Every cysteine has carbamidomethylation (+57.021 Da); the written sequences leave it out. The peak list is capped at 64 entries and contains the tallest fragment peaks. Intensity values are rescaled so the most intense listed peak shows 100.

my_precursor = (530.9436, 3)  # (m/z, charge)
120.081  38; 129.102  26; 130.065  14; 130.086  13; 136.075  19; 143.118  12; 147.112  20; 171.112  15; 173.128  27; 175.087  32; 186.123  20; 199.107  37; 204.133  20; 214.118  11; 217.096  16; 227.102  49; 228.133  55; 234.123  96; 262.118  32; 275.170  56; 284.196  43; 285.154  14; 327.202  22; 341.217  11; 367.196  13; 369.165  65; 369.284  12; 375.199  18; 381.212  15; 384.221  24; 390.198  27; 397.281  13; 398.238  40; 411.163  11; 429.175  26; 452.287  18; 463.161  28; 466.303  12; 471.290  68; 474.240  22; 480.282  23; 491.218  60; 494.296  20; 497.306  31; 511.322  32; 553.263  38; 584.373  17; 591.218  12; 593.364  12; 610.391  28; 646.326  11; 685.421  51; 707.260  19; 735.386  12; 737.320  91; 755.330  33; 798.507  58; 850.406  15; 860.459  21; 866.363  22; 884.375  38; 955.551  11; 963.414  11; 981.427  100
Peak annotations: 147.112: y1, 204.133: y2, 275.170: y3, 390.198: y4, 553.263: y5, 755.330: y6, 884.375: y7, 981.427: y8, 491.218: y8++, 474.240: y12+++, 171.112: b2, 284.196: b3, 397.281: b4, 511.322: b5, 610.391: b6, 129.102: y1-H2O, 130.086: y1-NH3, 186.123: y2-H2O, 737.320: y6-H2O, 369.165: y6-H2O++, 866.363: y7-H2O, 963.414: y8-H2O, 494.296: b5-NH3, 593.364: b6-NH3, 143.118: a2, 369.284: a4, 199.107: PE-CO internal, 214.118: NV internal, 227.102: PE internal, 228.133: IN internal, 327.202: INV internal, 341.217: IIN internal, 398.238: GIIN internal, 411.163: PEW[Oxidation]-H2O internal, 429.175: PEW[Oxidation] internal, 707.260: PEW[Oxidation]YD internal, 136.075: Imm-Y
Peptide matches:
  IGIINVPEW[Oxidation]YDAGK - 0.90
Elemental formula: C74H111N17O22; Calculated mass: 1589.8090 Da; Precursor mass error: +0.0 ppm; Intensity explained: 61%; Bonds covered: 12 of 13; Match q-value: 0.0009; Neutral mass: 1589.809 Da

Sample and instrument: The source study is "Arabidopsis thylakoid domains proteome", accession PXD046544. The sample was prepared from Arabidopsis thaliana. Recorded for this sample: strain: Col-0; genotype: wild type; material: thylakoid stroma lamellae fraction. For digestion, trypsin was used. The spectra come from Q Exactive, and fragmentation was by HCD.